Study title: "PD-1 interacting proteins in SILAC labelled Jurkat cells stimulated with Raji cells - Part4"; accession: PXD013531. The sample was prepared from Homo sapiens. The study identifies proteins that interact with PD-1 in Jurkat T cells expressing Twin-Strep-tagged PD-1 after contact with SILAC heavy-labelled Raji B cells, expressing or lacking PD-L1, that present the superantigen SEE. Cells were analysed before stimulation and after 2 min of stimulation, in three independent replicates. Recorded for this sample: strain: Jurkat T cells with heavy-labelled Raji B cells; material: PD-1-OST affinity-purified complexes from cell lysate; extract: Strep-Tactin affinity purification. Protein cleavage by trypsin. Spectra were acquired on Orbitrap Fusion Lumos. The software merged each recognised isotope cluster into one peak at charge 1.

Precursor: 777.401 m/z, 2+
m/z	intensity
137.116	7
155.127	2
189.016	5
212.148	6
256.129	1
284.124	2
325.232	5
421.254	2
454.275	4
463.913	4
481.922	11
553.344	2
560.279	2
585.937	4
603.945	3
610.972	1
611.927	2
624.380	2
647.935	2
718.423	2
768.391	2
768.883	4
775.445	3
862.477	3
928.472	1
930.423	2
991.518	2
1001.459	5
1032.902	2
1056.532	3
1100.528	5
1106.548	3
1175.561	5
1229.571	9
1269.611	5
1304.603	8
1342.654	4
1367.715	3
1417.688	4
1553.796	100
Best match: K[Label:13C(6)15N(2)]LENC[Carbamidomethyl]NYAVELGK[Label:13C(6)15N(2)] [98%]
Theoretical neutral mass: 1552.7890 Da | Cleavages seen: 9 of 12
Annotation: 1553.796 [precursor], 1229.571 [b10], 1304.603 [y11], 137.116 [y1-H2O], 212.148 [y2], 1100.528 [b9], 325.232 [y3], 1175.561 [y10], 1001.459 [b8], 1342.654 [b11], 768.883 [precursor-NH3(2+)], 454.275 [y4], 1417.688 [y12], 768.391 [precursor-H2O(2+)], 930.423 [b7], 624.380 [y6], 553.344 [y5], 155.127 [y1]